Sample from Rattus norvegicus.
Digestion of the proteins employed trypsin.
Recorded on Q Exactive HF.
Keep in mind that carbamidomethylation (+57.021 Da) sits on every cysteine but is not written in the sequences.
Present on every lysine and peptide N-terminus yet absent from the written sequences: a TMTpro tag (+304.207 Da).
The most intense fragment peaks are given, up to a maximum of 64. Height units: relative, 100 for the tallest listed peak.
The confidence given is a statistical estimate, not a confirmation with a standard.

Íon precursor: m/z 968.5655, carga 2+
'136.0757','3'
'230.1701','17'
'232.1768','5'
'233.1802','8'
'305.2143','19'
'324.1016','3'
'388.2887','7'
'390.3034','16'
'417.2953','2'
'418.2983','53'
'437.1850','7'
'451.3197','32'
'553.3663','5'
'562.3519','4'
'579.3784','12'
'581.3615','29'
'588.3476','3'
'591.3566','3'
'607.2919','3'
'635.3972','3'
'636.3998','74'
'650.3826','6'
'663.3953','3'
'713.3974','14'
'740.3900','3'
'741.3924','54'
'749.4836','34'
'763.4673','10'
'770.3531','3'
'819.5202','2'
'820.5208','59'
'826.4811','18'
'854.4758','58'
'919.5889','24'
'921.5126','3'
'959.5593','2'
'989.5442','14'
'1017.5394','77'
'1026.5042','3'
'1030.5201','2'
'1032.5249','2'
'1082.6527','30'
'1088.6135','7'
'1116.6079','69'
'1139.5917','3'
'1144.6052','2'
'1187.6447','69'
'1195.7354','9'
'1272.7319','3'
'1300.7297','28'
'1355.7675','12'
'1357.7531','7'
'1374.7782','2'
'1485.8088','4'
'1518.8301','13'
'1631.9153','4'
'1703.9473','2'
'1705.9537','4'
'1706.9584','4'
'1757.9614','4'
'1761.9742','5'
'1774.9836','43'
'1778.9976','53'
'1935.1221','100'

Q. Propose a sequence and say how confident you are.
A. LYCIYVAIGQK
Assignment confidence: very high
Alternatives: n/a

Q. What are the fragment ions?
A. 136.08 = immonium Y, 305.21 = intact tag, 324.10 = int(YC), 390.30 = a1, 418.30 = b1, 437.19 = int(YCI), 451.32 = y1, 553.37 = a2, 562.35 = y2-NH3, 579.38 = y2, 581.36 = b2, 636.40 = y3, 713.40 = a3, 741.39 = b3, 749.48 = y4, 820.52 = y5, 826.48 = a4, 854.48 = b4, 919.59 = y6, 959.56 = precursor-H2O(2+), 989.54 = a5, 1017.54 = b5, 1082.65 = y7, 1088.61 = a6, 1116.61 = b6, 1187.64 = b7, 1195.74 = y8, 1272.73 = a8, 1300.73 = b8, 1355.77 = y9, 1357.75 = b9, 1485.81 = b10, 1518.83 = y10

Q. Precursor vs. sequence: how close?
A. theoretical_mz=968.5647; error=+0.8 ppm.